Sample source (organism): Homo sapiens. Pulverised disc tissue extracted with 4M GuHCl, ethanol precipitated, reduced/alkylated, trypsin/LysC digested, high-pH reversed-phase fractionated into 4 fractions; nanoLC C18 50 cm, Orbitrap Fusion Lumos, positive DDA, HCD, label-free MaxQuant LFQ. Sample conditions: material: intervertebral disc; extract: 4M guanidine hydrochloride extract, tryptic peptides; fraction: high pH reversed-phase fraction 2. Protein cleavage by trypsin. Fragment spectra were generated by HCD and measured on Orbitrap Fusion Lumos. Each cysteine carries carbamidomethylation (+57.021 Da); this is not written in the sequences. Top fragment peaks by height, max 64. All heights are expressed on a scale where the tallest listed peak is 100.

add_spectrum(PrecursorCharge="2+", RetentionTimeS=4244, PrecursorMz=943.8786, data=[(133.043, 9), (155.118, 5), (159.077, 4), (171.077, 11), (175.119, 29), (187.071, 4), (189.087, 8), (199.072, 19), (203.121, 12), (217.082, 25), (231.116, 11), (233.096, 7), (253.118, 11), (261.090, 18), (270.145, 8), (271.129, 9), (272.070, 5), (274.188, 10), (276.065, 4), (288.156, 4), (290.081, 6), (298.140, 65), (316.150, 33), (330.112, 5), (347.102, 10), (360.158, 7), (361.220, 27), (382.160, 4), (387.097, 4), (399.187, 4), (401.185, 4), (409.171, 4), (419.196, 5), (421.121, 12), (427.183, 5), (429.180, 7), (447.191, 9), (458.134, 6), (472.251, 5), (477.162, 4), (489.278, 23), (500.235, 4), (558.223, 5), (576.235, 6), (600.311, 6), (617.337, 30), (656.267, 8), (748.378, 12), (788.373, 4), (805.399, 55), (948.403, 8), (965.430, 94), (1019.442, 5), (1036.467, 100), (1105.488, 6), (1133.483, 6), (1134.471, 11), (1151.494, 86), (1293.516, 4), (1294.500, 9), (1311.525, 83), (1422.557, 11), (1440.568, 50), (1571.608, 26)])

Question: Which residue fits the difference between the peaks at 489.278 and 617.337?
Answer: Observed difference: 128.059. Matching residue: glutamine (Q). Residue mass: 128.059.

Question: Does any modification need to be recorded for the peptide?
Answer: Yes. To be listed: deamidation on N1.

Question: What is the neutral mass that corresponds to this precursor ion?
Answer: 1885.743 Da, the result of (m/z minus 1.00728) times 2.

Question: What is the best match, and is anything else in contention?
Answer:
  N(deam)TVMECDACGMQQSVR [confident, 99%]

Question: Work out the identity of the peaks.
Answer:
133.043 immonium C(cam)
159.077 int(DA-CO)
175.119 y1
187.071 int(DA)
189.087 a2
199.072 b2-H2O
203.121 int(VM-CO)
217.082 b2
231.116 int(VM)
233.096 int(ME-CO)
261.090 int(ME)
272.070 int(EC-H2O)
274.188 y2
276.065 int(CD)
288.156 a3
290.081 int(EC)
298.140 b3-H2O
316.150 b3
347.102 int(CDA)
360.158 int(VME)
361.220 y3
419.196 a4
421.121 int(MEC)
429.180 b4-H2O
447.191 b4
472.251 y4-NH3
477.162 int(CGMQ)
489.278 y4
558.223 b5-H2O
576.235 b5
600.311 y5-NH3
617.337 y5
656.267 y11²⁺
748.378 y6
788.373 y7-NH3
805.399 y7
948.403 y8-NH3
965.430 y8
1019.442 y9-NH3
1036.467 y9
1133.483 y10-H2O
1134.471 y10-NH3
1151.494 y10
1293.516 y11-H2O
1294.500 y11-NH3
1311.525 y11
1422.557 y12-H2O
1440.568 y12
1571.608 y13

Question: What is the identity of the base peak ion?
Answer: mz=1036.467; ion=y9; description=the last 9 residues (ACGMQQSVR), charge 1+

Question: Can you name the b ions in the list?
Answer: b2, b3, b4 and b5.

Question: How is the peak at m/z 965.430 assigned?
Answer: The ion observed at m/z 965.430 is y8. It represents the last 8 residues (CGMQQSVR), charge 1+.

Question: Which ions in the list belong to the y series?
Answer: y1, y2, y3, y4, y5, y6, y7, y8, y9, y10, y11, y12 and y13.